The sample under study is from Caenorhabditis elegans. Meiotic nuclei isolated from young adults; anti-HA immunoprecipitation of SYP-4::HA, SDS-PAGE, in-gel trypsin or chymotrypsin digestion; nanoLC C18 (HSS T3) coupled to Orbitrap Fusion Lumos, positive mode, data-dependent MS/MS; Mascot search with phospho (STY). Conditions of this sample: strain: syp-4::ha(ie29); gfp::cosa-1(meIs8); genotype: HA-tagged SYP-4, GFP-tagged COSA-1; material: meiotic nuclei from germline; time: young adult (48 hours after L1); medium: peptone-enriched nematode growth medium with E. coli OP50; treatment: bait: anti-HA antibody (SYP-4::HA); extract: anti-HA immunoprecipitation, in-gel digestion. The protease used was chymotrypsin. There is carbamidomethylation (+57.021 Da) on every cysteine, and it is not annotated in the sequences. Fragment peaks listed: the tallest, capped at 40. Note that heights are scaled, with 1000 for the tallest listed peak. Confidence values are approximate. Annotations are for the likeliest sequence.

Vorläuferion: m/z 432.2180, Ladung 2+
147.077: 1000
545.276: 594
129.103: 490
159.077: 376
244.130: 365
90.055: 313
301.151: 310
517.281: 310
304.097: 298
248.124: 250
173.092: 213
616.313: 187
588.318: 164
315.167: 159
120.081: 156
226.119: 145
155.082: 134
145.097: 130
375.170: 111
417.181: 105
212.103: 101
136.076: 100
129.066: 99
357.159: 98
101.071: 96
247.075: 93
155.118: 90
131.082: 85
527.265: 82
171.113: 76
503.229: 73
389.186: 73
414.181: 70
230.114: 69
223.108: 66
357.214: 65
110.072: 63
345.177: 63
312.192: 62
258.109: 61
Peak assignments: y2 = 147.08, b5 = 545.28, int(TG) = 159.08, b2 = 244.13, y1 = 90.06, y4-H2O = 301.15, a5 = 517.28, int(DMG) = 304.10, y3 = 248.12, int(AT) = 173.09, b6 = 616.31, a6 = 588.32, b2-H2O = 226.12, int(AT-H2O) = 155.08, int(AT-CO) = 145.10, b3 = 375.17, int(DMGI) = 417.18, y2-H2O = 129.07, b3-H2O = 357.16, int(DM) = 247.08, int(TG-CO) = 131.08, b5-H2O = 527.27, int(GI) = 171.11, b4-H2O = 414.18, y3-H2O = 230.11
Match: KDMGIATGA, probability 99%
Calculated mass: 862.4219 Da; Explained intensity: 77%; Backbone bonds with an ion: 6 of 8; Precursor neutral mass: 862.421 Da; Residues whose order the peaks leave open: K1-D2, G4-I5